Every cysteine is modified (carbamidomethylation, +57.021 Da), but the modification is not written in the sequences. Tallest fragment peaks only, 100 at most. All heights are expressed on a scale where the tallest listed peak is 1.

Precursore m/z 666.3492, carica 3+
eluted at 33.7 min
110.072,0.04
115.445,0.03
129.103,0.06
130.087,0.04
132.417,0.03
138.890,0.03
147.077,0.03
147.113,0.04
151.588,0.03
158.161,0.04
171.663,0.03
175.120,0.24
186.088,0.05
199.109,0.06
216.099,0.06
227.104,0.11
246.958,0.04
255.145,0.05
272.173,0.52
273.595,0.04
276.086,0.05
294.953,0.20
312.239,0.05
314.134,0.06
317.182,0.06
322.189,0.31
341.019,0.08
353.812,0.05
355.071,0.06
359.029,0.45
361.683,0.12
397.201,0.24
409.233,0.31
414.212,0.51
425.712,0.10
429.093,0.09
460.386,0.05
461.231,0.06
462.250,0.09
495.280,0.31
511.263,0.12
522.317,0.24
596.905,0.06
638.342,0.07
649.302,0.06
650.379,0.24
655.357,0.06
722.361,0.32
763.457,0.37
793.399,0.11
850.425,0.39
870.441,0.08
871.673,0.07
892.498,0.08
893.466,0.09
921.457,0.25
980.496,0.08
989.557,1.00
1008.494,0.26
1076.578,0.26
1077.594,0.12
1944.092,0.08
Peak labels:
m/z 175.120: y1
m/z 272.173: y2
m/z 409.233: y3
m/z 522.317: y4
m/z 650.379: y5
m/z 763.457: y6
m/z 892.498: y7
m/z 989.557: y8
m/z 495.280: y8^2
m/z 1076.578: y9
m/z 638.342: y12^2
m/z 414.212: b4
m/z 511.263: b5
m/z 722.361: b8
m/z 361.683: b8^2
m/z 793.399: b9
m/z 397.201: b9^2
m/z 850.425: b10
m/z 425.712: b10^2
m/z 921.457: b11
m/z 461.231: b11^2
m/z 1008.494: b12
m/z 255.145: y2-NH3
m/z 317.182: y5-NH3^2
m/z 893.466: a11
m/z 980.496: a12
m/z 186.088: GGA internal
m/z 199.109: EP-CO internal
m/z 216.099: GAS internal
m/z 227.104: EP internal
m/z 314.134: SPE internal
m/z 110.072: H immonium
Candidate: RGAEPPGGAGASPELQLHPR
Assignment confidence: near certain, 99%
Mods: none
Formula: C85H137N29O27
Precursor mass error: +1.0 ppm
Bonds covered: 14 of 19
From protein: Neuropeptide B (NPB, Q8NG41)
Residues: 60-79
Measured neutral mass: 1996.026 Da

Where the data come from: Material from Homo sapiens was analysed. The peptide ions were fragmented by HCD.